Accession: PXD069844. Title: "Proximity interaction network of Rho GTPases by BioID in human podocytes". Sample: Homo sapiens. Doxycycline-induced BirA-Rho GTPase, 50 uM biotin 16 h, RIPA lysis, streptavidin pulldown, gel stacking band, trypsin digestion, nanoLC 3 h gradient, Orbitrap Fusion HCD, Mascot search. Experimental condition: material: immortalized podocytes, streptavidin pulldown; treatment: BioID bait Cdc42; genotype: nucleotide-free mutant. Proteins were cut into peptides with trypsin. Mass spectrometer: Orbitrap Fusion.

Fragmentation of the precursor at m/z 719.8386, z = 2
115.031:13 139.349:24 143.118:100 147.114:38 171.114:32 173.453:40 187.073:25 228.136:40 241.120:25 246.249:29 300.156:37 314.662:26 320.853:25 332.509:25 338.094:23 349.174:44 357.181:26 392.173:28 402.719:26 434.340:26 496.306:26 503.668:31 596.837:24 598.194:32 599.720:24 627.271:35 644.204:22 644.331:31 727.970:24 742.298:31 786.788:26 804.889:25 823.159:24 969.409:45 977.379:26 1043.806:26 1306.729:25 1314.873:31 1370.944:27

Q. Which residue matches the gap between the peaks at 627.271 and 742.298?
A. Peak-to-peak difference 115.027; matches aspartate (D), residue mass 115.027.

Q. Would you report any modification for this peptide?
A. No reportable modification.

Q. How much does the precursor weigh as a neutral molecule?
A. Neutral mass = 2 × (m/z − 1.00728) = 1437.663 Da.

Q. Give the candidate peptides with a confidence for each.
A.
#1 AVGEIVQDYDSDK 99%

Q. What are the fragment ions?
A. 147.11 = y1, 349.17 = y3, 627.27 = y5, 742.30 = y6, 969.41 = y8, 171.11 = b2, 228.14 = b3, 357.18 = b4, 143.12 = a2, 300.16 = int(GEI)

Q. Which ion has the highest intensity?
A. m/z 143.118 is assigned as a2, that is, the first 2 residues (AV), charge 1+, minus CO.

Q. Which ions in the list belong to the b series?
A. b2, b3 and b4.